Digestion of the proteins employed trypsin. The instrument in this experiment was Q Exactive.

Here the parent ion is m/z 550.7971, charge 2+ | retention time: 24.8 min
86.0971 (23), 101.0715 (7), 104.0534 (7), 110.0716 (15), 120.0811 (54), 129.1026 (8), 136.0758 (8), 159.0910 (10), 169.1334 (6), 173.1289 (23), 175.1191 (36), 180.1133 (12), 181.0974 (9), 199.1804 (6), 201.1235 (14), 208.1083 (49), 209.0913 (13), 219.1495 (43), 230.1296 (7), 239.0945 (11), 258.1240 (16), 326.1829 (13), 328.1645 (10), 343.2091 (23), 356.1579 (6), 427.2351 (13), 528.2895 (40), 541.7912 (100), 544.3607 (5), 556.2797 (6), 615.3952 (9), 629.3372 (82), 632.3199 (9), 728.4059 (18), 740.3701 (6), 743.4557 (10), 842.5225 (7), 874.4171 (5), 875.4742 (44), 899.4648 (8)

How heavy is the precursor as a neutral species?
Neutral mass: 1099.580 Da; formula: (m/z − 1.00728) × 2.

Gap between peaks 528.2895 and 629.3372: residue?
The gap is 101.0477, which matches threonine (T), residue mass 101.0477.

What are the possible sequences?
  QPFVTGQPAR	near certain, 99%

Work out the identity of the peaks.
a1 (101.0715), imm(F) (120.0811), internal VT-CO (173.1289), y1 (175.1191), internal VT (201.1235), b2-H2O (208.1083), b2-NH3 (209.0913), y3-NH3 (326.1829), y3 (343.2091), b3-NH3 (356.1579), y5 (528.2895), precursor-H2O²⁺ (541.7912), b5-NH3 (556.2797), y6 (629.3372), y7 (728.4059), b7-H2O (740.3701), y8 (875.4742)
Another precursor seems to contribute: WAVQAAAVRK (2+), giving b2 (258.1240), y5 (544.3607), y6 (615.3952), y7 (743.4557), y8 (842.5225)